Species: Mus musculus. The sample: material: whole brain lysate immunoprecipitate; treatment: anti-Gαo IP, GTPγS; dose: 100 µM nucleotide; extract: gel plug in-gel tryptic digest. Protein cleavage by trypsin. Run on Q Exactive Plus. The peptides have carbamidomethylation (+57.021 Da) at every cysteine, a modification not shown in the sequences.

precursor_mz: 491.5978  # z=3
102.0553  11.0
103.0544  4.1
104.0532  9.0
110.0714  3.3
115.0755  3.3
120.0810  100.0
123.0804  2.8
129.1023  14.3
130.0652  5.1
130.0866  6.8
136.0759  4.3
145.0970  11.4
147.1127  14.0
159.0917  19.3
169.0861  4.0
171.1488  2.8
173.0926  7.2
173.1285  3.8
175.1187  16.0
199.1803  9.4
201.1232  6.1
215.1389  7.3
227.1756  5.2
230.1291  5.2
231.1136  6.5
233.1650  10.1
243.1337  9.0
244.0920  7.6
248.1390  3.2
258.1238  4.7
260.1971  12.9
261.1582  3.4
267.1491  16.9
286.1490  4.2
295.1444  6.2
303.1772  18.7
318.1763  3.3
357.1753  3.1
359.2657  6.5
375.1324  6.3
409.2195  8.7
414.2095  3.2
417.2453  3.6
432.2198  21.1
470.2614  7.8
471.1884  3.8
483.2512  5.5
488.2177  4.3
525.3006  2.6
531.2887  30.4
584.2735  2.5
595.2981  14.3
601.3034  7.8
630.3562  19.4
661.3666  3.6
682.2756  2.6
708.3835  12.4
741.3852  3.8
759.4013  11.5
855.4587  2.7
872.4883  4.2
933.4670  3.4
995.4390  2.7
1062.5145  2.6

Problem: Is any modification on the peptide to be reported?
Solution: No, nothing to report.

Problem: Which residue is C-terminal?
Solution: R = arginine.

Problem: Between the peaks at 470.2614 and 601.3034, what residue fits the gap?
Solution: The gap equals 131.0420 and corresponds to methionine (M), which has a residue mass of 131.0405.

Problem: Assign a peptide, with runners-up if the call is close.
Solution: ILNEMLEVVEQR (0.99)

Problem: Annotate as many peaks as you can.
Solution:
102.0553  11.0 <imm(E)>
103.0544  4.1 <?>
104.0532  9.0 <imm(M)>
110.0714  3.3 <?>
115.0755  3.3 <?>
120.0810  100.0 <?>
123.0804  2.8 <?>
129.1023  14.3 <?>
130.0652  5.1 <?>
130.0866  6.8 <?>
136.0759  4.3 <?>
145.0970  11.4 <?>
147.1127  14.0 <?>
159.0917  19.3 <?>
169.0861  4.0 <?>
171.1488  2.8 <?>
173.0926  7.2 <?>
173.1285  3.8 <?>
175.1187  16.0 <y1>
199.1803  9.4 <a2>
201.1232  6.1 <?>
215.1389  7.3 <?>
227.1756  5.2 <b2>
230.1291  5.2 <?>
231.1136  6.5 <?>
233.1650  10.1 <?>
243.1337  9.0 <?>
244.0920  7.6 <?>
248.1390  3.2 <?>
258.1238  4.7 <?>
260.1971  12.9 <?>
261.1582  3.4 <?>
267.1491  16.9 <?>
286.1490  4.2 <y2-NH3>
295.1444  6.2 <?>
303.1772  18.7 <y2>
318.1763  3.3 <?>
357.1753  3.1 <int(LNE)>
359.2657  6.5 <?>
375.1324  6.3 <int(NEM)>
409.2195  8.7 <?>
414.2095  3.2 <y3-H2O>
417.2453  3.6 <?>
432.2198  21.1 <y3>
470.2614  7.8 <b4>
471.1884  3.8 <?>
483.2512  5.5 <?>
488.2177  4.3 <int(LNEM)>
525.3006  2.6 <?>
531.2887  30.4 <y4>
584.2735  2.5 <b5-NH3>
595.2981  14.3 <?>
601.3034  7.8 <b5>
630.3562  19.4 <y5>
661.3666  3.6 <?>
682.2756  2.6 <?>
708.3835  12.4 <?>
741.3852  3.8 <y6-H2O>
759.4013  11.5 <y6>
855.4587  2.7 <y7-NH3>
872.4883  4.2 <y7>
933.4670  3.4 <?>
995.4390  2.7 <?>
1062.5145  2.6 <?>